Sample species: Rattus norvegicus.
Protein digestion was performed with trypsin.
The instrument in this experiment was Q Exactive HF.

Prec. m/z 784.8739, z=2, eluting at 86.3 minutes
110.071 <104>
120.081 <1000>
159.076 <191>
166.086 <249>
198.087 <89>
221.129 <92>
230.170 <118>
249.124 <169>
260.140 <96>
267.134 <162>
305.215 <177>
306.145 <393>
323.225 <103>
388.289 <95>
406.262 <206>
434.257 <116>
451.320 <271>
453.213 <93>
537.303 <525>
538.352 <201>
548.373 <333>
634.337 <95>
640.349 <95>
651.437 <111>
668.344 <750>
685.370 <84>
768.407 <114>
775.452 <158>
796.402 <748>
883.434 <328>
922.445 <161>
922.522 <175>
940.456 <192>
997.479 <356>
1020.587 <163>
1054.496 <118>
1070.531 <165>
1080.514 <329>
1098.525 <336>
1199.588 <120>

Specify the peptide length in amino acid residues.
The peptide is 12 residues long.

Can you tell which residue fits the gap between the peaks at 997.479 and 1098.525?
It works out to 101.046, which fits threonine (T) (residue mass 101.048).

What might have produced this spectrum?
{"(+304.21)-TMMQSGGTFGTF": "99%"}

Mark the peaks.
m/z 120.081: immonium F
m/z 159.076: int(GT)
m/z 166.086: y1
m/z 249.124: y2-H2O
m/z 267.134: y2
m/z 305.215: intact tag
m/z 306.145: y3-H2O
m/z 406.262: b1
m/z 453.213: y4-H2O
m/z 537.303: b2
m/z 640.349: a3
m/z 668.344: b3
m/z 768.407: a4
m/z 796.402: b4
m/z 883.434: b5
m/z 922.445: b6-H2O
m/z 940.456: b6
m/z 997.479: b7
m/z 1070.531: a8
m/z 1080.514: b8-H2O
m/z 1098.525: b8

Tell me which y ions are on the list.
y1 and y2.

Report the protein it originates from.
Reactive oxygen species modulator 1 (Romo1, A6KI91), residues 59 to 70.